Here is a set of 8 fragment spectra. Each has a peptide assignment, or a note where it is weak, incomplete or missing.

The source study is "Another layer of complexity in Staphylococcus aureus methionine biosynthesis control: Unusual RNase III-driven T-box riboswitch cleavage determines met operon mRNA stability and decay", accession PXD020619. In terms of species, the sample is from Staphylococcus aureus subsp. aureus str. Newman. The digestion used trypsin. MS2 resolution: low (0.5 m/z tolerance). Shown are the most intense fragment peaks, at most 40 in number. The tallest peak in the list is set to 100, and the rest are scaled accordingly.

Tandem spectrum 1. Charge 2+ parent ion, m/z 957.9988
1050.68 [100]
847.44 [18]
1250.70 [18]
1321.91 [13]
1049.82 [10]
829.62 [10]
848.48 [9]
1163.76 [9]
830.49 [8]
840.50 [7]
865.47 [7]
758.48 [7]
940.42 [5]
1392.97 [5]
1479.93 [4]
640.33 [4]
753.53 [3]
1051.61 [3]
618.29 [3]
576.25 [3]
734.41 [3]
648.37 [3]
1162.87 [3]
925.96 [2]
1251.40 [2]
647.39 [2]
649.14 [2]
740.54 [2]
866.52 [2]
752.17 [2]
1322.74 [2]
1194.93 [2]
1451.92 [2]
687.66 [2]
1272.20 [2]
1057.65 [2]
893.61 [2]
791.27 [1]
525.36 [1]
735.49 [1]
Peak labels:
525.36: y4
640.33: y5 +D
753.53: y6 +I
840.50: y7 +S
1050.68: y9 +PL
1163.76: y10 +I
1250.70: y11 +S
1321.91: y12 +A
1392.97: y13 +A
1479.93: y14 +S
865.47: b9
576.25: b6-H2O
647.39: b7-H2O
648.37: b7-NH3
734.41: b8-H2O
847.44: b9-H2O
1057.65: b11-H2O
866.52: b9 isotope
1051.61: y9 isotope
1322.74: y12 isotope
Putative peptide: YGNTSAASIPLSIDQELK[+8.0142] (confidence 0.99)
PTMs: a heavy SILAC label on K18; Molecular formula: C77[13C]6H135N19[15N]2O30; Cleavages seen: 10 of 17; Organism: Staphylococcus aureus; Residues whose order the peaks leave open: Y1-T4, P10-L11, Q15-K18

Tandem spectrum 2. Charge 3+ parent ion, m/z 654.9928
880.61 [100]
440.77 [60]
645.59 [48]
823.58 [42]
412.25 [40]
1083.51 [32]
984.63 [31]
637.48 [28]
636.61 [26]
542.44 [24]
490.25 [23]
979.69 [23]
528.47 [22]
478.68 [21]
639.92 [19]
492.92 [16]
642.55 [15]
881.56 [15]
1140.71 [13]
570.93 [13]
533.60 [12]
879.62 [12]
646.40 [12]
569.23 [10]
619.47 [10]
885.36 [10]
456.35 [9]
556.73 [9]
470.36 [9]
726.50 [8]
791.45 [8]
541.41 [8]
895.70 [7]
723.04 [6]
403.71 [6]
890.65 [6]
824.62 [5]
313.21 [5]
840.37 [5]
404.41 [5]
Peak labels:
726.50: y6
823.58: y7 +P
412.25: y7^2
880.61: y8 +G
440.77: y8^2
979.69: y9 +V
490.25: y9^2
456.35: b4
642.55: b6 +GE
984.63: b9 +ENV
492.92: b9^2
542.44: b10^2 +V
1140.71: b11 +G
570.93: b11^2
619.47: b12^2 +P
840.37: b16^2
533.60: b10-H2O^2
824.62: y7 isotope
881.56: y8 isotope
Putative peptide: GK[+8.0142]DFGEENVVGPNDNVVR[+10.0083] (confidence 0.90)
PTMs: a heavy SILAC label on K2 and a heavy SILAC label on R18; Molecular formula: C70[13C]12H129N19[15N]6O30; Cleavages seen: 7 of 17; Organism: Staphylococcus aureus; Residues whose order the peaks leave open: G1-F4, G5-E6, E7-V9, N13-V16, V17-R18

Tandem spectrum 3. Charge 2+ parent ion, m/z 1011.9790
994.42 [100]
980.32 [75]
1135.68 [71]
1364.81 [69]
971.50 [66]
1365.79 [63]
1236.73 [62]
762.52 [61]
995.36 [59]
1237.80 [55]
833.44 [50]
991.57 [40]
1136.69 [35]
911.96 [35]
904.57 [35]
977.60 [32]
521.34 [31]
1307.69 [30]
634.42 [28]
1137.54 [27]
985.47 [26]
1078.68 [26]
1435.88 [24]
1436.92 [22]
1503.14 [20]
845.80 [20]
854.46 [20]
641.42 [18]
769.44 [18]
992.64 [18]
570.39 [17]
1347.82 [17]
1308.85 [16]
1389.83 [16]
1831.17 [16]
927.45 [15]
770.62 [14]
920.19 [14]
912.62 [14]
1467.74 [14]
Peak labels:
521.34: y4
634.42: y5 +I
762.52: y6 +Q
833.44: y7 +A
904.57: y8 +A
991.57: y9 +S
1078.68: y10 +S
1135.68: y11 +G
1236.73: y12 +T
1307.69: y13 +A
1364.81: y14 +G
1435.88: y15 +A
854.46: y18^2 +GNT
911.96: y19^2 +N[+0.9840]
1389.83: b16
1347.82: y14-NH3
845.80: y18-H2O^2
570.39: b6-H2O
641.42: b7-H2O
769.44: b9-H2O
927.45: b11-H2O
992.64: y9 isotope
1136.69: y11 isotope
1237.80: y12 isotope
1308.85: y13 isotope
1365.79: y14 isotope
1436.92: y15 isotope
Putative peptide: LSN[+0.9840]GNTAGATGSSAAQIM[+15.9949]AQR (confidence 0.85) or LSNGN[+0.9840]TAGATGSSAAQIM[+15.9949]AQR (confidence 0.10)
The peaks do not settle the modification site.
PTMs: deamidation on N3 and oxidation on M18; Molecular formula: C79H135N27O33S; Cleavages seen: 14 of 20; Organism: Staphylococcus aureus; Residues whose order the peaks leave open: L1-S2, G4-T6, M18-R21

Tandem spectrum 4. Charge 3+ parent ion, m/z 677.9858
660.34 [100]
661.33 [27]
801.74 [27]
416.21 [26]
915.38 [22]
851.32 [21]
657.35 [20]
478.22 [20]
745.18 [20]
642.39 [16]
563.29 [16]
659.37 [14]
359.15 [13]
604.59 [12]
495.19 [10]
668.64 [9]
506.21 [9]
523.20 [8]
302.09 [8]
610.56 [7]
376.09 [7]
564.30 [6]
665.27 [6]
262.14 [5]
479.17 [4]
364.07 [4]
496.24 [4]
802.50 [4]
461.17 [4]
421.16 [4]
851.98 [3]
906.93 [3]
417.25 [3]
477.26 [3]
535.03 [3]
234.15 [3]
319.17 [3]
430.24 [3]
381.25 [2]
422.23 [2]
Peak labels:
665.27: y11^2
745.18: y12^2 +C[+57.0215]
801.74: y13^2 +I
535.03: y13^3
851.32: y14^2 +V
915.38: y15^2 +Q
430.24: b4
Putative peptide: TTQVIC[+57.0215]SNC[+57.0215]DYK[+8.0142]EAAQK[+8.0142] (confidence 0.90)
PTMs: carbamidomethylation on C6, carbamidomethylation on C9, a heavy SILAC label on K12 and a heavy SILAC label on K17; Molecular formula: C70[13C]12H134N20[15N]4O31S2; Cleavages seen: 5 of 16; Residues whose order the peaks leave open: S7-K17

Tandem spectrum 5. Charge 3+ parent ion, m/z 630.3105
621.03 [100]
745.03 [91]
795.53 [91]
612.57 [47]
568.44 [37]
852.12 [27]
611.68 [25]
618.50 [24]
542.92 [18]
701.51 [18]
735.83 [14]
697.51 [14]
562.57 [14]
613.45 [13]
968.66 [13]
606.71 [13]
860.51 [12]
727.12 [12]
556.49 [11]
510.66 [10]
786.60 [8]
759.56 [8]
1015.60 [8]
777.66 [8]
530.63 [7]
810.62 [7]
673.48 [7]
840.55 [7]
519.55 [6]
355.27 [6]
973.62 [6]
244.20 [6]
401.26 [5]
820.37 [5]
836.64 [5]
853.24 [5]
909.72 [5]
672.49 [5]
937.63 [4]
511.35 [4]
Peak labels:
697.51: y5
810.62: y6 +I
542.92: y8^2 +HH
701.51: y11^2 +TTD
745.03: y12^2 +S
795.53: y13^2 +T
852.12: y14^2 +L
568.44: y14^3
909.72: y15^2 +D
606.71: y15^3
401.26: b4
735.83: y12-H2O^2
786.60: y13-H2O^2
Putative peptide: ADLTSTTDHHIFEVHR[+10.0083] (confidence 0.99)
PTMs: a heavy SILAC label on R16; Molecular formula: C75[13C]6H123N21[15N]4O27; Cleavages seen: 8 of 15; Organism: Staphylococcus aureus; Residues whose order the peaks leave open: T6-D8, F12-R16

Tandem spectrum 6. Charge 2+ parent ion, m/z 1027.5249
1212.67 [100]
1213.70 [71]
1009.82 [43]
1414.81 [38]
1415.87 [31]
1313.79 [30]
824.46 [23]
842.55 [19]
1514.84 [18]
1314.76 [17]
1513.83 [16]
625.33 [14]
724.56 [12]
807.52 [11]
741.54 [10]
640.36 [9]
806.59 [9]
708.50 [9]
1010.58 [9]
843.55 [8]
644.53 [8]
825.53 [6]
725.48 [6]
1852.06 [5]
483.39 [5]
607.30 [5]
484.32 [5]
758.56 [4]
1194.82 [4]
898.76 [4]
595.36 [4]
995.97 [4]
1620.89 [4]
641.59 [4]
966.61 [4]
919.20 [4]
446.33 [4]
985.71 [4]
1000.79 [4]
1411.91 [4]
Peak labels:
644.53: y6
758.56: y7 +N
1212.67: y11
1313.79: y12 +T
1414.81: y13 +T
1513.83: y14 +V
640.36: b6
741.54: b7 +T
842.55: b8 +T
1620.89: b15
1852.06: y17-NH3
724.56: b7-NH3
824.46: b8-H2O
725.48: b7-NH3 isotope
843.55: b8 isotope
1213.70: y11 isotope
1314.76: y12 isotope
1415.87: y13 isotope
1514.84: y14 isotope
Putative peptide: GQLEIVTTPNQDNPLTEGK (confidence 0.50) or GQLEIVTTPNQDNPITEGK (confidence 0.35)
Leucine and isoleucine cannot be told apart here.

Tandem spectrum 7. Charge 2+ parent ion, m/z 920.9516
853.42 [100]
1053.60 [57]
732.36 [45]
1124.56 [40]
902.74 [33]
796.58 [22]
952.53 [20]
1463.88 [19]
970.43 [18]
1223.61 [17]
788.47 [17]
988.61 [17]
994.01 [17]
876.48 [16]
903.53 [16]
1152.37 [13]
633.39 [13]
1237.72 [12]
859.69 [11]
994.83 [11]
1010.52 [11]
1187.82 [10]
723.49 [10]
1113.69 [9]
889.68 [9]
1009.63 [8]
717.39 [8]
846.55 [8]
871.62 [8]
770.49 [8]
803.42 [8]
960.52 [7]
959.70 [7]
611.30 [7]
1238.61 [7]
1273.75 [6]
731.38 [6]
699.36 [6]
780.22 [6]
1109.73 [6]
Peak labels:
633.39: y6
796.58: y7 +Y
853.42: y8 +G
952.53: y9 +V
1053.60: y10 +T
1124.56: y11 +A
1237.72: y12 +L
1463.88: y14 +PE
732.36: y14^2
717.39: b6
788.47: b7 +A
988.61: b9 +TV
723.49: y14-H2O^2
699.36: b6-H2O
770.49: b7-H2O
960.52: a9
1238.61: y12 isotope
Putative peptide: FTEPELATVGYSEAQAK (confidence 0.99)
PTMs: none; Molecular formula: C82H125N19O29; Cleavages seen: 8 of 16; Residues whose order the peaks leave open: F1-E3, P4-E5, S12-K17

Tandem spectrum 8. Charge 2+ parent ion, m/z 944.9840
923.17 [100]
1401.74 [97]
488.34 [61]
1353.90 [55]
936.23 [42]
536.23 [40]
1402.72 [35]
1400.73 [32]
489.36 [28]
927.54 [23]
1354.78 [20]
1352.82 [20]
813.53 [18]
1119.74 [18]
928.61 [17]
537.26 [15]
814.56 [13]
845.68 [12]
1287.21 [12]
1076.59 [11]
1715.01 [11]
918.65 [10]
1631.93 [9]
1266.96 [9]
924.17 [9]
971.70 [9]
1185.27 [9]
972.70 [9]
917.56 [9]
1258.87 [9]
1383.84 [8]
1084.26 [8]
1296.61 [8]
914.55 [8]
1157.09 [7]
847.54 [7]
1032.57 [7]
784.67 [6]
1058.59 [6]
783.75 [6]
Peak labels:
488.34: y4
813.53: y7 +PLD
914.55: y8 +T
971.70: y9 +G
1352.82: y12 +SFF
536.23: b4
917.56: b7 +SFF
1400.73: b12
1058.59: b9-NH3
537.26: b4 isotope
Putative peptide: TRYDSFFGTPLDSLLR with an M+1 precursor (confidence 0.90)
PTMs: none; Molecular formula: C86H130N22O26; Cleavages seen: 5 of 15; Organism: Staphylococcus aureus; Residues whose order the peaks leave open: T1-D4, S5-F7, P10-D12, S13-R16